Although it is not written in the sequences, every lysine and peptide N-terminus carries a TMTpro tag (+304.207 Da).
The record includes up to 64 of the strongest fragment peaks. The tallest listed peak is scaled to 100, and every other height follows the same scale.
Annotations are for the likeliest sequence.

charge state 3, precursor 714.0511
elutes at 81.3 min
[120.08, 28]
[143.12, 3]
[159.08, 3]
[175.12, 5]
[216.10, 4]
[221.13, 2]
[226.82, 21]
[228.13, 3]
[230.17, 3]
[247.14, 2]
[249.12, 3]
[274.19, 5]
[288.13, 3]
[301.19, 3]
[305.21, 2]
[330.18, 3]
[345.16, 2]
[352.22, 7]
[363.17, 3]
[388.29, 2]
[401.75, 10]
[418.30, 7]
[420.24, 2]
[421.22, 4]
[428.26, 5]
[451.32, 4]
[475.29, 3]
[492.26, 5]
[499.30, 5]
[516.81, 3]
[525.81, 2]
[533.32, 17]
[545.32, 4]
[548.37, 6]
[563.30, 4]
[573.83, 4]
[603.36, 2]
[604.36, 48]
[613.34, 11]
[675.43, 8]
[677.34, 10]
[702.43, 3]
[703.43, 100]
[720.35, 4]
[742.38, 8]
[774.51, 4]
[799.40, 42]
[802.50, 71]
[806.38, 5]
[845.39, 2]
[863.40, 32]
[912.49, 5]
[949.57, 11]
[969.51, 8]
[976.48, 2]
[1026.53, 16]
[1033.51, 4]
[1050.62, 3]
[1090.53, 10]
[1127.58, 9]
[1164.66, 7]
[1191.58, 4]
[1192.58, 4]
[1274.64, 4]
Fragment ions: [(175.12, "y(1)+ +R"), (274.19, "y(2)+ +V"), (421.22, "y(3)+ +M[+15.9949]"), (492.26, "y(4)+ +A"), (563.30, "y(5)+ +A"), (677.34, "y(6)+ +N"), (806.38, "y(7)+ +E"), (863.40, "y(8)+ +G"), (976.48, "y(9)+ +I"), (1033.51, "y(10)+ +G"), (1090.53, "y(11)+ +G"), (1191.58, "y(12)+ +T"), (418.30, "b(1)+ +L"), (533.32, "b(2)+ +D"), (604.36, "b(3)+ +A"), (703.43, "b(4)+ +V"), (802.50, "b(5)+ +V"), (949.57, "b(6)+ +F"), (1050.62, "b(7)+ +T"), (1164.66, "b(9)+ +GG"), (428.26, "y(4)-CH4SO+"), (499.30, "y(5)-CH4SO+"), (613.34, "y(6)-CH4SO+"), (742.38, "y(7)-CH4SO+"), (799.40, "y(8)-CH4SO+"), (845.39, "y(8)-H2O+"), (912.49, "y(9)-CH4SO+"), (969.51, "y(10)-CH4SO+"), (1026.53, "y(11)-CH4SO+"), (1127.58, "y(12)-CH4SO+"), (1274.64, "y(13)-CH4SO+"), (675.43, "a(4)+"), (774.51, "a(5)+"), (159.08, "internal TG"), (216.10, "internal TGG"), (221.13, "internal FT-CO"), (228.13, "internal GGI"), (247.14, "internal VF"), (249.12, "internal FT"), (363.17, "internal FTGG"), (120.08, "F immonium"), (305.21, "whole tag"), (1192.58, "y(12)+ iso1")]
Putative peptide: LDAVVFTGGIGENAAM[+15.9949]VR
How sure: very high
Other contenders: none in contention
Modifications: oxidation on M16
Formula: C87[13C]7H155N23[15N]2O29S
Calculated monoisotopic mass: 2139.1319 Da
Precursor error: -0.2 ppm
Bonds covered: 17 of 17
Neutral mass: 2139.131 Da
Order not fixed by the main ion series: none

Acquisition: Protein cleavage by trypsin. Acquired on Orbitrap Fusion Lumos.